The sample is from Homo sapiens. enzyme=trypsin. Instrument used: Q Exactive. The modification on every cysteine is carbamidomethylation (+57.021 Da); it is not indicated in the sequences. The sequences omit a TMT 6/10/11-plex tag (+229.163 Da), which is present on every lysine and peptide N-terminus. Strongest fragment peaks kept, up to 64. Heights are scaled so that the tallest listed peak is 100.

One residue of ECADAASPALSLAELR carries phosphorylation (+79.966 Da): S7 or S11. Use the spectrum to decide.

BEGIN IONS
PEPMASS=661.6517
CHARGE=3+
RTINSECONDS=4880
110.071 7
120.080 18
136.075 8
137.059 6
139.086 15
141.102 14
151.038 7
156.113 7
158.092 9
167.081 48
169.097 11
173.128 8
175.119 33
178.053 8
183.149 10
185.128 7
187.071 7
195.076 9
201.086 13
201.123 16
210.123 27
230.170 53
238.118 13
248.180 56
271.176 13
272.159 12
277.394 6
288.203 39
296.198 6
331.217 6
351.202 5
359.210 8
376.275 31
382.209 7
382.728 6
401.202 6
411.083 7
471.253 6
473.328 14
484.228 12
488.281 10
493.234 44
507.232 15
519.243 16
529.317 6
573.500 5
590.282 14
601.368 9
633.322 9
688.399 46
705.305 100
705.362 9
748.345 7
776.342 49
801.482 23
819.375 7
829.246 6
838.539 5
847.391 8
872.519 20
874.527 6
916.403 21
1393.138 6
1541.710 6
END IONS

A fit to y6 at 688.399, y7 at 801.482 and y8 at 872.519 is obtained with S7 and not with S11. The modification is assigned to S7: ECADAAS[Phospho]PALSLAELR.

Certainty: 99%
Peak assignments:
y1: 175.119
y2: 288.203
y4: 488.281
y5: 601.368
y6: 688.399
y7: 801.482
y8: 872.519
b1: 359.210
b2: 519.243
b3: 590.282
b4: 705.305
b5: 776.342
y1-NH3: 158.092
y2-NH3: 271.176
y4-NH3: 471.253
b7-H3PO4: 916.403
a1: 331.217
a5: 748.345
PA-CO internal: 141.102
PA internal: 169.097
LS-CO internal: 173.128
AL internal: 185.128
AD internal: 187.071
AE internal: 201.086
LS internal: 201.123
ALS internal: 272.159
SLAE internal: 401.202
whole tag: 230.170